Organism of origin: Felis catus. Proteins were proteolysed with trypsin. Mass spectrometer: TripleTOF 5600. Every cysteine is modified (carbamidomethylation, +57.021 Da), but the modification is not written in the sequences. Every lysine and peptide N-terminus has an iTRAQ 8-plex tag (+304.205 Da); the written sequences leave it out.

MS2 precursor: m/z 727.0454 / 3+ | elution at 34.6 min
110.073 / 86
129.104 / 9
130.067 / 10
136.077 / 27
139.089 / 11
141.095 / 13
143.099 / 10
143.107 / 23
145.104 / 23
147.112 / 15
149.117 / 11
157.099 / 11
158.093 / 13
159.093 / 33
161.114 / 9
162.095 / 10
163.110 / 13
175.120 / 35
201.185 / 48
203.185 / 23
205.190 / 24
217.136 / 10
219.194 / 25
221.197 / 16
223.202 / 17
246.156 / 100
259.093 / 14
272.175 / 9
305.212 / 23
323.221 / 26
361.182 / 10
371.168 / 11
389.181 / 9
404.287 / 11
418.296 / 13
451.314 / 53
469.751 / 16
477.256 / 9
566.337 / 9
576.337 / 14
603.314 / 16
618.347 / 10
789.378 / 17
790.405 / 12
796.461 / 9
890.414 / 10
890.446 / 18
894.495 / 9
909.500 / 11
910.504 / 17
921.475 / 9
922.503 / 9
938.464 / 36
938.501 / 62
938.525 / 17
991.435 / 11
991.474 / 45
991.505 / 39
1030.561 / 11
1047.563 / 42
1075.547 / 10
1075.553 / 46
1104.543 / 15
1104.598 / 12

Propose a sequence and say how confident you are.
RDTFNHLTTWLEDAR, confident

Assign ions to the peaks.
246.156  y(2)
110.073  Imm-H
938.501  b(5)
1075.553  b(6)
991.474  y(8)
1047.563  a(6)
175.120  y(1)
159.093  Imm-W
305.212  tag ion
890.446  y(7)
789.378  y(6)
910.504  a(5)
603.314  y(5)
469.751  b(5)++
576.337  b(2)
158.093  y(1)-NH3
371.168  internal TTW-H2O
361.182  y(3)
389.181  internal TTW
921.475  b(5)-NH3

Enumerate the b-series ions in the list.
b2, b5 and b6.

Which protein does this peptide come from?
RAB2A, member RAS oncogene family (ATP5MC3, A0ABI7WCX2), residues 139 to 153.